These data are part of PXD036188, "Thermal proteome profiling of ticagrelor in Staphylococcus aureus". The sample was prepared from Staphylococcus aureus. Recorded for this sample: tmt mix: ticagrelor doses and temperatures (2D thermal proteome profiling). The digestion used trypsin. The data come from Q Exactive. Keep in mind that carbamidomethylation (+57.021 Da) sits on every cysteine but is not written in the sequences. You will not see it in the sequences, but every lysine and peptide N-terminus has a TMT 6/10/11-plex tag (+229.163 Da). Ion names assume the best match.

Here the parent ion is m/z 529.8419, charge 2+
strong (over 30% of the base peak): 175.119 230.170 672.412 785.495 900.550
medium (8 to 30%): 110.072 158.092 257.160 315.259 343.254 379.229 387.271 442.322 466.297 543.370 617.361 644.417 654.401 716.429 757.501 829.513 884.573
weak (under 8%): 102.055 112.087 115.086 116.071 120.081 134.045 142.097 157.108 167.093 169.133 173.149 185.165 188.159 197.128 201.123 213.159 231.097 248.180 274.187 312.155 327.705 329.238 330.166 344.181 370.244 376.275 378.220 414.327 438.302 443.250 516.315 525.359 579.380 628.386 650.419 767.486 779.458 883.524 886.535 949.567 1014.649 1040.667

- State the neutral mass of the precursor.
  1057.669 Da, found by subtracting 1.00728 from the m/z and multiplying the difference by 2.

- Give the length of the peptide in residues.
  It has 7 residues.

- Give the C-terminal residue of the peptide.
  Arginine [R].

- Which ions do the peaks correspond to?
  b4+ = 672.412; y1+ = 175.119; b5+ = 785.495; cleaved tag = 230.170; y6+ = 716.429; b1+ = 343.254; y3+ = 387.271; b2+ = 442.322; b3+ = 543.370; y2-NH3+ = 257.160; y1-NH3+ = 158.092; a4+ = 644.417; a1+ = 315.259; y5+ = 617.361; b6+ = 884.573; a5+ = 757.501; b4-H2O+ = 654.401; E immonium = 102.055; b3-H2O+ = 525.359; R-NH3 immonium = 112.087; VTEI internal = 443.250; y2+ = 274.187; y3-NH3+ = 370.244; TEI internal = 344.181; IV-CO internal = 185.165; y4+ = 516.315; VTE internal = 330.166; TE internal = 231.097; IV internal = 213.159; a2+ = 414.327; VTE-H2O internal = 312.155; y1-H2O+ = 157.108; VT internal = 201.123; b5-H2O+ = 767.486

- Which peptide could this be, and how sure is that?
  LVTEIVR
Estimated confidence: near certain, 99%

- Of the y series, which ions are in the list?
  y1, y2, y3, y4, y5 and y6.

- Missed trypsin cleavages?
  No.